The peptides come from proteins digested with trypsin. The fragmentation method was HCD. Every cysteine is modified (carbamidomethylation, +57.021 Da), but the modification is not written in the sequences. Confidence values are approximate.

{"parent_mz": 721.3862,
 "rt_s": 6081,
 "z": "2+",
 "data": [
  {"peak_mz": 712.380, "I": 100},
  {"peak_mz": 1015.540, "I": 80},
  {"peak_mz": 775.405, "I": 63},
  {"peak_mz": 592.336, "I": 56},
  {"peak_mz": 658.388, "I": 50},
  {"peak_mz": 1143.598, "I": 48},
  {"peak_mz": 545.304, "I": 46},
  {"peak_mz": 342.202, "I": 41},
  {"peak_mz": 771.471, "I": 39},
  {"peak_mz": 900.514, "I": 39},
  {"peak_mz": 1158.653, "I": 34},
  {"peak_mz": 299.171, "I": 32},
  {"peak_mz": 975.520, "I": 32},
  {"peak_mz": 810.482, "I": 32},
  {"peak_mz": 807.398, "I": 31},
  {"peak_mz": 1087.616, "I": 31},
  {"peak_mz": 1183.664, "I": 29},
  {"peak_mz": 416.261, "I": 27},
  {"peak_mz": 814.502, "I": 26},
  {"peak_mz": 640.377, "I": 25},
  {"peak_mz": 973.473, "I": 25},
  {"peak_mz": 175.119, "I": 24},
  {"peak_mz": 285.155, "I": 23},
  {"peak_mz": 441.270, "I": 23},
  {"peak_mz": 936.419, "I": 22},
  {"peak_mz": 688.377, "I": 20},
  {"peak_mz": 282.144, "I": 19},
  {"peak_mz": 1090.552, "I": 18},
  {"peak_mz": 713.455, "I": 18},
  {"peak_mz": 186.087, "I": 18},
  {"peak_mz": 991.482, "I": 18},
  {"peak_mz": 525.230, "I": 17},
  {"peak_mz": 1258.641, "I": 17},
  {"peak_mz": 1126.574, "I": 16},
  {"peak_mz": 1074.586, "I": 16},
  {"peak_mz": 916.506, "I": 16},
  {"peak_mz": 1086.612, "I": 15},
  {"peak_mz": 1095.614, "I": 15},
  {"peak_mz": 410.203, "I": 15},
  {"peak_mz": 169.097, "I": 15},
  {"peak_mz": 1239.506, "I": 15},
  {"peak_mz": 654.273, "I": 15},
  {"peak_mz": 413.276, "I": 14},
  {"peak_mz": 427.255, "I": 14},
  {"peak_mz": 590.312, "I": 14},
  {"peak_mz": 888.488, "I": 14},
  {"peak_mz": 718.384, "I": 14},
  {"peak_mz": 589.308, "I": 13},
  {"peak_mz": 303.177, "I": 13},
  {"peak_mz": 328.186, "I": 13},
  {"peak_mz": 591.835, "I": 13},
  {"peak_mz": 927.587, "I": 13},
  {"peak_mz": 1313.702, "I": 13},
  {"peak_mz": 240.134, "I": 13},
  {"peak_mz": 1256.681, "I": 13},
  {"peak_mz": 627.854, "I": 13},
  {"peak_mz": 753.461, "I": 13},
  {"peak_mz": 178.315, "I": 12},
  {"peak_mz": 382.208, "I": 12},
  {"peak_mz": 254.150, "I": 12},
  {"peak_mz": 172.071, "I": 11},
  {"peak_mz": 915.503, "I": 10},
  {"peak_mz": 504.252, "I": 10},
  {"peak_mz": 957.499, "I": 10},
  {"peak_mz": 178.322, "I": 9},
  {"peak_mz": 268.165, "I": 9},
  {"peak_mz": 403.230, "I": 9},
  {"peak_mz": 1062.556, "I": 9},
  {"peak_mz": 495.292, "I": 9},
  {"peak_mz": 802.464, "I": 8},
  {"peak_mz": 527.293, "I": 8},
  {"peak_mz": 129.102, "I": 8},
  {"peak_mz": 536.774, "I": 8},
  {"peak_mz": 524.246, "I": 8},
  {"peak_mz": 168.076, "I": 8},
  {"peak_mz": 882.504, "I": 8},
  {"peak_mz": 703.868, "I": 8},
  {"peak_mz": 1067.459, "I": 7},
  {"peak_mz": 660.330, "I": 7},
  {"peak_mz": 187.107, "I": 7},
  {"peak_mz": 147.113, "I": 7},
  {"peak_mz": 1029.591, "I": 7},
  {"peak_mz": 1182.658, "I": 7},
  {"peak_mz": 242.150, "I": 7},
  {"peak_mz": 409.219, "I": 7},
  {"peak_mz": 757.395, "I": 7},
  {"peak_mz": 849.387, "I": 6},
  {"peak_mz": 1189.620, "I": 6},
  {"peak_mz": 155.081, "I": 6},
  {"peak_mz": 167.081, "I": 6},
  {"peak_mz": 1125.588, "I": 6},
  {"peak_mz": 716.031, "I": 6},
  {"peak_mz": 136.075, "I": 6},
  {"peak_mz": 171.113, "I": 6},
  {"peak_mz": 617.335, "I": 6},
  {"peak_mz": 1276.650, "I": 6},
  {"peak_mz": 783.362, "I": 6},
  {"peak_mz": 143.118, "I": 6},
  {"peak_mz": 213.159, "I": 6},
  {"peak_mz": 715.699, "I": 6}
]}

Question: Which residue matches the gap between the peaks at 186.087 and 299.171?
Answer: Between the peaks lies a gap of 113.084, matching leucine or isoleucine (L/I), for which the residue mass is 113.084.

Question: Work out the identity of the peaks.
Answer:
  175.119 y1+
  303.177 y2+
  416.261 y3+
  545.304 y4+
  658.388 y5+
  771.471 y6+
  900.514 y7+
  1015.540 y8+
  1143.598 y9+
  1256.681 y10+
  1313.702 y11+
  186.087 b2+
  299.171 b3+
  527.293 y4-H2O+
  640.377 y5-H2O+
  753.461 y6-H2O+
  882.504 y7-H2O+
  1125.588 y9-H2O+
  1126.574 y9-NH3+
  168.076 b2-H2O+
  282.144 b3-NH3+
  409.219 b4-H2O+
  410.203 b4-NH3+
  524.246 b5-H2O+
  525.230 b5-NH3+
  654.273 b6-NH3+
  712.380 precursor-H2O++

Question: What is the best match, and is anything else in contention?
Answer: {"QGLQDELLELQR": 0.99}
Probably co-isolated: RTDISSFPSVVSIGTINGGTR, charge 3, m/z 722.05; its peaks: y5+ 504.252, y6+ 617.335, b6+ 660.330, y7+ 718.384, y8+ 775.405, b7+ 807.398, y9+ 888.488, y10+ 975.520, b9+ 991.482, y11+ 1074.586, b10+ 1090.552, b11+ 1189.620, b12+ 1276.650